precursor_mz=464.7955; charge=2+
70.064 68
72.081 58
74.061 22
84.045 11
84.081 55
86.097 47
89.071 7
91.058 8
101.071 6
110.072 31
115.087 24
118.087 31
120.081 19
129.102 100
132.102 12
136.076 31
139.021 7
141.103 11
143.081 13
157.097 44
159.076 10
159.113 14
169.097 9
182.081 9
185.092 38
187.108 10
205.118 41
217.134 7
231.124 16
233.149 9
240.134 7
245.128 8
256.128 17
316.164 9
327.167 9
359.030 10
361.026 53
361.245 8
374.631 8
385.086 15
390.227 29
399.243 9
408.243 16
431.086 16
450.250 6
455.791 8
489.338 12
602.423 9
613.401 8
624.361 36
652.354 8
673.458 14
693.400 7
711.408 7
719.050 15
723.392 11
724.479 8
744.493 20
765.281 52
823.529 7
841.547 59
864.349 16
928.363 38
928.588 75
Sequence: SPAALKKTL
Probability correct: 0.75
Could also be: SPAAIKKTI - 0.20
These differ only by I and L, which have the same mass.
Measured neutral mass: 927.576 Da
Ion assignments for the leading candidate: y1 at 132.102; y2 at 233.149; y3 at 361.245; y4 at 489.338; y5 at 602.423; y6 at 673.458; y7 at 744.493; y8 at 841.547; b2 at 185.092; b3 at 256.128; b4 at 327.167; b8^2+ at 399.243; y8-H2O at 823.529; a2 at 157.097; p-H2O^2+ at 455.791; internal-PAA at 240.134; immonium P at 70.064; immonium T at 74.061; immonium K-NH3 at 84.081; immonium L/I at 86.097

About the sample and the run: Sample origin: Homo sapiens. The sample: extract: MHC class I immunoprecipitated peptides. Digestion enzyme: none used. Instrument for these spectra: orbitrap.